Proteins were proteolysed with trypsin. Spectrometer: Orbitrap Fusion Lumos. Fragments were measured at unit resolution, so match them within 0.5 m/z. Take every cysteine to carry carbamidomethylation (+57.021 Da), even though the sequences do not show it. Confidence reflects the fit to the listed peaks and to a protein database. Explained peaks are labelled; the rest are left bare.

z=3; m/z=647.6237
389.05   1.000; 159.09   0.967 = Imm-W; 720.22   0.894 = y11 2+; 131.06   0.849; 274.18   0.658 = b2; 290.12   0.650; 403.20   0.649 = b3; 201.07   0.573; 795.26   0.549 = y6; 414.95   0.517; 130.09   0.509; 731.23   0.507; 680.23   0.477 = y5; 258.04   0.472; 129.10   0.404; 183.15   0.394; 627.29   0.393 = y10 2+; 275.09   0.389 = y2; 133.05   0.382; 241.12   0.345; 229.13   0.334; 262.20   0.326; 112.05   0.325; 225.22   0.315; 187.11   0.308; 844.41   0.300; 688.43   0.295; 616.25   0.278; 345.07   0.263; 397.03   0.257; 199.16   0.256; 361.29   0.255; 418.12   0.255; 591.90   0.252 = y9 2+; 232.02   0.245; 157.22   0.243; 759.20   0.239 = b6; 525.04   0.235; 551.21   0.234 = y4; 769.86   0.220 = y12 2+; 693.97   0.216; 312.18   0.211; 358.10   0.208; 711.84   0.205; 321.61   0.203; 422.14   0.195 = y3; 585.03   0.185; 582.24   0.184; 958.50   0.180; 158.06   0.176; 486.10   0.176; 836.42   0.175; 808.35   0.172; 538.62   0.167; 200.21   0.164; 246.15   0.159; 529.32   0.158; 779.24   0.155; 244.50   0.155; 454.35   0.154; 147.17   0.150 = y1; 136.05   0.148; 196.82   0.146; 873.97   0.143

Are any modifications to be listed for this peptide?
Yes. Modification(s): oxidation on M13.

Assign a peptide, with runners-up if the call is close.
ICEVWACNLDEEM[Oxidation]KK
Chance of being right: 99%

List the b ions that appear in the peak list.
b2, b3 and b6.

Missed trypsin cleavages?
The peptide has 1, after K14.

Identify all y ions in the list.
y1, y2, y3, y4, y5, y6, y9, y10, y11 and y12.